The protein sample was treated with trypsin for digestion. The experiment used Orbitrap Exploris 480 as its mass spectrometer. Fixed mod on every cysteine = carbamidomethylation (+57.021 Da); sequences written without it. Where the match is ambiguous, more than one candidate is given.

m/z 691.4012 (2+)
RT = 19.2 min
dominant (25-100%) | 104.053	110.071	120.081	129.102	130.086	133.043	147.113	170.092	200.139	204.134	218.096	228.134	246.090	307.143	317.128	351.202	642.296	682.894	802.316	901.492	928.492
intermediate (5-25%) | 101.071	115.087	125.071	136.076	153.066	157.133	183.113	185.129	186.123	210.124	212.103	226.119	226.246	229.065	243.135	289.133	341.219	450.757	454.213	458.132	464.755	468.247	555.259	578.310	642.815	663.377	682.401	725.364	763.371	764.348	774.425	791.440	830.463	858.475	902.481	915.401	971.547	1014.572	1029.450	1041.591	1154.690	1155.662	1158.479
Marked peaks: 147.113 y1, 204.134 y2, 351.202 y3, 663.377 y6, 791.440 y7, 928.492 y8, 464.755 y8 2+, 1041.591 y9, 228.134 b2, 341.219 b3, 129.102 y1-H2O, 130.086 y1-NH3, 186.123 y2-H2O, 774.425 y7-NH3, 210.124 b2-H2O, 830.463 b7-NH3, 901.492 b8-NH3, 450.757 b8-H2O 2+, 1014.572 b9-NH3, 101.071 a1, 200.139 a2, 682.401 p-H2O 2+, 682.894 p-NH3 2+, 157.133 int. AL-CO, 185.129 int. AL, 110.071 imm. H, 120.081 imm. F
Peptide call: QVLLHQQALFGK
Reliability: 0.99
Modifications: none
Molecular formula: C64H104N18O16
Calculated mass: 1380.7878 Da
Precursor error: +0.1 ppm
Matched intensity: 49%
Neutral mass: 1380.788 Da